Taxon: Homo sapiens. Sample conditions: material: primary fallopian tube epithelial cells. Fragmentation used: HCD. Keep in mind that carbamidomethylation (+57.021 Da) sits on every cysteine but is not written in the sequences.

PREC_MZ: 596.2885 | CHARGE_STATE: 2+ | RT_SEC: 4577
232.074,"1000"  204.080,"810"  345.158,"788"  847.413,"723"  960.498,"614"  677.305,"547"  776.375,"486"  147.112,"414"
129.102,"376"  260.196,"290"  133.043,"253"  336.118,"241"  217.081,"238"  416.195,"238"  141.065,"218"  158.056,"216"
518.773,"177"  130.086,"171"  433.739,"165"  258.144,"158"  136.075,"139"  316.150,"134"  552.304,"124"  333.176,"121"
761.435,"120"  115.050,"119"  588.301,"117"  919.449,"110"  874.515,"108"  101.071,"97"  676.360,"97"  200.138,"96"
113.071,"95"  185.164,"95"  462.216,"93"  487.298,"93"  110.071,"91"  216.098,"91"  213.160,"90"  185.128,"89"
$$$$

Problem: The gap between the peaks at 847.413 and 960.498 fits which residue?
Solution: Delta = 113.085; match: leucine or isoleucine (L/I) (residue mass 113.084).

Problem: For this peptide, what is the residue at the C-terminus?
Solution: K (lysine).

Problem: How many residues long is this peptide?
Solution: Residue count: 11.

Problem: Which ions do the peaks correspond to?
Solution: 232.07 [b2]; 204.08 [a2]; 345.16 [b3]; 847.41 [y8]; 960.50 [y9]; 677.31 [y6]; 776.38 [y7]; 147.11 [y1]; 129.10 [y1-H2O]; 133.04 [a1]; 416.20 [b4]; 130.09 [y1-NH3]; 258.14 [AVS internal]; 316.15 [y3-NH3]; 333.18 [y3]; 101.07 [Q immonium]; 462.22 [y4]; 216.10 [SQ internal]; 185.13 [AL internal]

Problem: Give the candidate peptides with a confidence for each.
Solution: CALAVSQEADK, probability 0.99

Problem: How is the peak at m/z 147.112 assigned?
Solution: The m/z 147.112 peak is y1, meaning the last residue (K), charge 1+.

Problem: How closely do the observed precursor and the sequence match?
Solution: The theoretical value, m/z 596.2873, yields a relative error of +1.9 ppm.

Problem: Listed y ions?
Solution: y1, y3, y4, y6, y7, y8 and y9.